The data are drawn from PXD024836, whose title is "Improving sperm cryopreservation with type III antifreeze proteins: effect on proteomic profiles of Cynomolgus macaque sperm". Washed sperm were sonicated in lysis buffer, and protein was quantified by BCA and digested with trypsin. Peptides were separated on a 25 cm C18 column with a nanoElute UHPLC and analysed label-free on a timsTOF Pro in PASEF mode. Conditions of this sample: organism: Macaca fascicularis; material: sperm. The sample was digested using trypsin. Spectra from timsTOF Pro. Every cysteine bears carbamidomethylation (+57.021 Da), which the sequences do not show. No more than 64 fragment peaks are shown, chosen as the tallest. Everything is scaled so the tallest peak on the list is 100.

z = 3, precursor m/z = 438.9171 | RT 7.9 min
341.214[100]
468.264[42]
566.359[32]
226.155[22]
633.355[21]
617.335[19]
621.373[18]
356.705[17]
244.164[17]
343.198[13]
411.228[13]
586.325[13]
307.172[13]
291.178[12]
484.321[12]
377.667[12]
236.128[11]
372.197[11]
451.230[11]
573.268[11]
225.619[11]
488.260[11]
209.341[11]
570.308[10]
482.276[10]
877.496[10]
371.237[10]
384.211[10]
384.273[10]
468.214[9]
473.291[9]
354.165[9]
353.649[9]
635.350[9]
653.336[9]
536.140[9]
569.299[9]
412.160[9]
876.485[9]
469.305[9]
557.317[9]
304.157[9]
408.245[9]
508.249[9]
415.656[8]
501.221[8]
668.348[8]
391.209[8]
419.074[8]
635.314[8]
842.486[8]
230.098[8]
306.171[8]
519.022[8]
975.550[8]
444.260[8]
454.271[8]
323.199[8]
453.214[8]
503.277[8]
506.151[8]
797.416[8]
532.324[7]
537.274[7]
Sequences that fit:
1. NKPVFYPKPPK (firm, 99%)
Molecular formula: C65H99N15O14; Precursor mass error: -15.3 ppm; Share of listed intensity explained: 28%; Backbone bonds with an ion: 7 of 10; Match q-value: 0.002; Residues whose order the peaks leave open: N1-P3, P10-K11
Explained peaks:
mz,ion
244.16,y2+
341.21,y3+
469.31,y4+
566.36,y5+
876.49,y7+
975.55,y8+
586.33,b5+
356.71,y6-NH3++
569.30,b5-NH3+
877.50,y7+ 13C